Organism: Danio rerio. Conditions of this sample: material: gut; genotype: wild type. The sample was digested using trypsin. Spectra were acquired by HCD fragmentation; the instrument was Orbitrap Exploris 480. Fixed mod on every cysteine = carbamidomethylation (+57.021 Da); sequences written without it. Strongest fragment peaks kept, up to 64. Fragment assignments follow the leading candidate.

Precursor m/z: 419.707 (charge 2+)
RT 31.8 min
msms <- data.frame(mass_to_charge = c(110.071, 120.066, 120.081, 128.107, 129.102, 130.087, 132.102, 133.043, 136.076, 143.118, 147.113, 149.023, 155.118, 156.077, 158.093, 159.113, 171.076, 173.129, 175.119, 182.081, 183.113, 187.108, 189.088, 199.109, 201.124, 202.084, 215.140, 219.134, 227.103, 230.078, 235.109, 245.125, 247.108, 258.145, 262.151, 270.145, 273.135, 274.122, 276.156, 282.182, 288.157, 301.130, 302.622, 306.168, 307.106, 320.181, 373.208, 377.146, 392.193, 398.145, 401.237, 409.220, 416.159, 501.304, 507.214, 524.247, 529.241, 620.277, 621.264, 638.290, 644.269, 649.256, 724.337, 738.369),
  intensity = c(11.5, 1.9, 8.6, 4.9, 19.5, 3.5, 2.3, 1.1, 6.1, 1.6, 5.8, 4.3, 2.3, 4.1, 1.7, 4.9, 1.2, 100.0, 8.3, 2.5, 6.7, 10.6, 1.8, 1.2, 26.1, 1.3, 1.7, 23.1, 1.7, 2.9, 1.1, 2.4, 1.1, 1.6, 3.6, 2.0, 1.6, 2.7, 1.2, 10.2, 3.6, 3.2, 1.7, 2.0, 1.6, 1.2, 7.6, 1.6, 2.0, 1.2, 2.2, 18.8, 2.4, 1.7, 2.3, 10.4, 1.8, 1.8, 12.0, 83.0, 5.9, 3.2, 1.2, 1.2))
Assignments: 173.129 is a2 | 638.290 is y5 | 201.124 is b2 | 409.220 is y3 | 621.264 is y5-NH3 | 524.247 is y4 | 120.081 is F immonium | 175.119 is y1 | 183.113 is b2-H2O | 262.151 is y2 | 230.078 is internal ND | 245.125 is y2-NH3 | 392.193 is y3-NH3 | 620.277 is y5-H2O | 158.093 is y1-NH3 | 377.146 is internal NDF | 202.084 is internal ND-CO | 235.109 is internal FS
Suggested sequence: SINDFSR
ID confidence: 0.99
Modified residues: none
Chemical formula: C35H55N11O13
Monoisotopic mass: 837.3981 Da
Matched intensity: 62%
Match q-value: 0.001
Protein: Malate dehydrogenase (mdh1aa, A0A8M1P861)
Precursor neutral mass: 837.399 Da